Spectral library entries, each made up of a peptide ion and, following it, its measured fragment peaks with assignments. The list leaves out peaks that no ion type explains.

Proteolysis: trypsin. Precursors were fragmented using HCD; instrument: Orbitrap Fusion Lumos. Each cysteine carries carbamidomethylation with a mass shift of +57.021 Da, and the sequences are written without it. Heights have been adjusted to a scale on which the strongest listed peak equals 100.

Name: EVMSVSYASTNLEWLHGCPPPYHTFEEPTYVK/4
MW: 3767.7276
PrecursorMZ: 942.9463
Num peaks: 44
129.103 13 y1-H2O
130.087 12 y1-NH3
136.076 49 imm Y
147.113 21 y1
159.113 24 int(SV-CO)
187.108 14 int(SV)
191.085 10 int(MS-CO)
201.070 35 int(MS-H2O)
201.124 100 a2
211.108 20 b2-H2O
219.080 20 int(MS)
223.108 52 int(SY-CO)
229.119 78 b2
246.182 19 y2
251.103 32 int(SY)
256.130 10 int(SVS-H2O)
274.140 12 int(SVS)
322.141 18 int(SYA)
342.149 23 b3-H2O
355.119 13 int(HGC)
360.159 16 b3
409.245 10 y3
419.195 8 a4
429.181 45 b4-H2O
447.191 14 b4
528.251 12 b5-H2O
607.346 42 y5
615.281 7 b6-H2O
625.808 7 y10++
736.390 12 y6
804.393 20 y13++
852.919 43 y14++
865.434 9 y7
961.446 9 y16++
1012.503 20 y8
1029.975 19 y17++
1086.516 9 y18++
1113.550 31 y9
1179.557 13 y19++
1250.608 17 y10
1451.682 8 y24++
1510.726 16 y12
1607.778 12 y13
1704.833 29 y14
Estimated confidence: 99%

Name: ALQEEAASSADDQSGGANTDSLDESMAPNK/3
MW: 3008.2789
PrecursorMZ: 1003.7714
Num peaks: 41
313.188 8 b3
358.209 100 y3
429.246 35 y4
442.231 8 b4
560.287 6 y5
571.273 17 b5
642.310 23 b6
647.319 13 y6
711.318 6 y13++
713.348 36 b7
776.362 8 y7
782.370 6 b8-H2O
800.380 22 b8
803.855 7 y16++
847.373 9 y17++
869.402 8 b9-H2O
887.412 5 b9
891.389 24 y8
902.388 6 y18-H2O++
940.438 11 b10-H2O
997.768 6 precursor-H2O+++
998.098 15 precursor-NH3+++
1061.947 8 y21++
1073.477 7 b11
1091.513 14 y10
1096.960 6 y22-NH3++
1105.463 11 y22++
1140.471 9 y23-NH3++
1148.979 16 y23++
1184.498 9 y24++
1188.511 6 b12
1206.539 20 y11
1211.511 7 y25-NH3++
1220.017 6 y25++
1307.581 15 y12
1316.563 11 b13
1403.598 9 b14
1404.600 10 y13-NH3
1421.625 18 y13
1588.678 8 b17
1606.705 6 y16
Estimated confidence: 99%

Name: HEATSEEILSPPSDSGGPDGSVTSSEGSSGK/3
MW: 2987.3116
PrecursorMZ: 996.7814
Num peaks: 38
129.103 40 y1-H2O
147.113 17 y1
157.097 13 int(SP-CO)
185.092 11 int(SP)
204.135 16 y2
267.109 22 b2
282.145 11 int(SPP)
291.167 23 y3
338.147 11 b3
378.199 11 y4
397.172 28 int(PPSD)
435.221 32 y5
484.205 13 int(PPSDS)
564.263 13 y6
651.297 23 y7
655.268 20 b6
738.328 29 y8
756.317 12 a7
766.302 13 b7-H2O
784.312 91 b7
839.376 47 y9
869.402 18 a8
897.396 73 b8
897.885 10 y20++
937.406 20 y21-H2O++
938.446 21 y10
946.413 100 y21++
1010.481 35 b9
1025.476 14 y11
1037.457 11 y23-H2O++
1079.502 38 b10-H2O
1082.498 43 y12
1097.513 46 b10
1294.578 22 y14
1351.593 11 y15
1408.614 13 y16
1495.652 14 y17
1794.769 12 y20
Estimated confidence: 95%